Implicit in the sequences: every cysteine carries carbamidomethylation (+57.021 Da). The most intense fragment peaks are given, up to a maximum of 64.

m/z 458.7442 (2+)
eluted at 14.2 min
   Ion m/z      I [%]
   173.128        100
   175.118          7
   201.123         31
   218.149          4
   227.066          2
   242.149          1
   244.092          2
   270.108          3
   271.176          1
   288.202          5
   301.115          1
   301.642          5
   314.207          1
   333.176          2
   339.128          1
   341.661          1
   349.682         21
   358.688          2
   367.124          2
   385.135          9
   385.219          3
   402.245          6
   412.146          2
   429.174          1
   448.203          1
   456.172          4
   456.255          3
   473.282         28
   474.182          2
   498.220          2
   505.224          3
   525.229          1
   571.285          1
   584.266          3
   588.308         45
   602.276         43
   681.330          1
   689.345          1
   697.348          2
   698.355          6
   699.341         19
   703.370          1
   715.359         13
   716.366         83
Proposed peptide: SLQDANIR
Assignment confidence: 99%
Chemical formula: C37H65N13O14 | Theoretical neutral mass: 915.4774 Da | Precursor mass error: -3.9 ppm | Protein's organism: Saccharomyces cerevisiae
Fragment ions: a2 (173.128), y6 (716.366), y5 (588.308), b2 (201.123), y4 (473.282), y6-H2O^2+ (349.682), y6-NH3 (699.341), y1 (175.118), y3 (402.245), y6-H2O (698.355), y2 (288.202), y3-NH3 (385.219), y4-NH3 (456.255), QD internal (244.092), y6^2+ (358.688), b5-NH3 (498.220), LQ internal (242.149), y2-NH3 (271.176), y5-NH3 (571.285), QDAN internal (429.174), DAN internal (301.115)

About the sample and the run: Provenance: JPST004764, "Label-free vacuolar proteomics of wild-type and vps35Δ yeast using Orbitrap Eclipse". Origin (species): Saccharomyces cerevisiae. Vacuole isolation from stationary-phase cells; digestion with the Preomics iST kit; label-free DDA on an Orbitrap Eclipse with FAIMS (-45/-65 V); Proteome Discoverer search against UniProt yeast, 1% FDR. Experimental condition: strain: BY4741; material: isolated vacuoles; genotype: vps35 deletion; time: stationary phase. The enzyme used for digestion was trypsin. The instrument was Orbitrap Eclipse, and the fragmentation method was HCD.